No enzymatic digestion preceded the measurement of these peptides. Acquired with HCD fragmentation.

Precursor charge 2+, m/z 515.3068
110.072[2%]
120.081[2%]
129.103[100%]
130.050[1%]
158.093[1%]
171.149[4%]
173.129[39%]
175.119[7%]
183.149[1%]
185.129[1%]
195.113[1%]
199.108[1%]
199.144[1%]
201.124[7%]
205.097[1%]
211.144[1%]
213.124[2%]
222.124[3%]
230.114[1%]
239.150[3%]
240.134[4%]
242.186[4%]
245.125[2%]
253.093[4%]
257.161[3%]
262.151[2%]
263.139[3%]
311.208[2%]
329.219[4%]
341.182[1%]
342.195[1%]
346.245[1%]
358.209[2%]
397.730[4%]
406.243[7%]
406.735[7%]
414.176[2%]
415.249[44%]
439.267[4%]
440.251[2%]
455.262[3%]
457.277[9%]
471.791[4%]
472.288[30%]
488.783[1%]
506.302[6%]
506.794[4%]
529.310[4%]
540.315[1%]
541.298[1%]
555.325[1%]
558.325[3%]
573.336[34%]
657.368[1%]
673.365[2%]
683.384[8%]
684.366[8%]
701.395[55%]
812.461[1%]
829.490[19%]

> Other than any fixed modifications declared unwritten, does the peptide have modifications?
No reportable modification.

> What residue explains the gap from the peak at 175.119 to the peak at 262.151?
The observed gap, 87.032, agrees with the residue mass of serine (S), 87.032.

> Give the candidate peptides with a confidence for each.
SLKQTPLSR (secure, 99%)

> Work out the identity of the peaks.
{"y1-NH3": 158.093, "a2": 173.129, "y1": 175.119, "int(PL-CO)": 183.149, "int(TP)": 199.108, "b2": 201.124, "int(PL)": 211.144, "int(QT)": 230.114, "int(LK)": 242.186, "y2-NH3": 245.125, "int(KQ)": 257.161, "y2": 262.151, "b3-H2O": 311.208, "b3": 329.219, "y6-H2O++": 342.195, "y3-NH3": 358.209, "y7-H2O++": 406.243, "y7-NH3++": 406.735, "y7++": 415.249, "b4-H2O": 439.267, "b4-NH3": 440.251, "y4-NH3": 455.262, "b4": 457.277, "y8++": 471.791, "y4": 472.288, "precursor-H2O++": 506.302, "precursor-NH3++": 506.794, "b5-H2O": 540.315, "b5-NH3": 541.298, "y5-H2O": 555.325, "b5": 558.325, "y5": 573.336, "y6-H2O": 683.384, "y6-NH3": 684.366, "y6": 701.395, "y7-NH3": 812.461, "y7": 829.490}

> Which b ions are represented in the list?
b2, b3, b4 and b5.

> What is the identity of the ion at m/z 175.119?
Ion: y1. m/z: 175.119. Corresponds to the last residue (R), charge 1+.